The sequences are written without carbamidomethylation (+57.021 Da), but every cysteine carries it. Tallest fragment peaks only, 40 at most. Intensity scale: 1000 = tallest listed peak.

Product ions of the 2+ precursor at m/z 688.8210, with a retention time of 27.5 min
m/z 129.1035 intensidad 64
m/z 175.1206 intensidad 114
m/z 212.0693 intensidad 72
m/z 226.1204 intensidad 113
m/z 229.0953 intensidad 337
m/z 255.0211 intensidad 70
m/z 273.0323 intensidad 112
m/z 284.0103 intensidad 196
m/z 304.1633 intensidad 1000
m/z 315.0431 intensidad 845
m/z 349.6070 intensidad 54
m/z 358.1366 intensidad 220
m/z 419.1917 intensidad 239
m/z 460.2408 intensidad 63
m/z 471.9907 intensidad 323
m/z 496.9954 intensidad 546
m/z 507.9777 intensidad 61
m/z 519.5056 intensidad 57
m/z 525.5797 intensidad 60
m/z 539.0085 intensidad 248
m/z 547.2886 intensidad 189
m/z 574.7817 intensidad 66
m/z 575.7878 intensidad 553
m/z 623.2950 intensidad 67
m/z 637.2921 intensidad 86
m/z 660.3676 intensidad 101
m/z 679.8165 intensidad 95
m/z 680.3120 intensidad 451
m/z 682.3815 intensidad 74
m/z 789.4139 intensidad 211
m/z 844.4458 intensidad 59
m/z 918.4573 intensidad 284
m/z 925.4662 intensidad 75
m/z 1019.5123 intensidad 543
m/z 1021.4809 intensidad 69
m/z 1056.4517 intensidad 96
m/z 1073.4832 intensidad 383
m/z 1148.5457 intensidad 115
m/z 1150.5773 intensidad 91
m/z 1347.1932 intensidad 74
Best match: NNETEEIKDER (prob. 99%)
Mass error: +4.3 ppm
From protein: Fibroleukin (FGL2, Q14314)
Location: 24-34
Residues whose order the peaks leave open: none
Ions assigned: 175.1206 = y1 | 304.1633 = y2 | 419.1917 = y3 | 547.2886 = y4 | 660.3676 = y5 | 789.4139 = y6 | 918.4573 = y7 | 1019.5123 = y8 | 1148.5457 = y9 | 574.7817 = y9++ | 229.0953 = b2 | 358.1366 = b3 | 1073.4832 = b9 | 623.2950 = y10-NH3++ | 212.0693 = b2-NH3 | 1056.4517 = b9-NH3 | 679.8165 = precursor-H2O++ | 680.3120 = precursor-NH3++

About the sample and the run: organism=Homo sapiens. MS/MS fragmentation: HCD.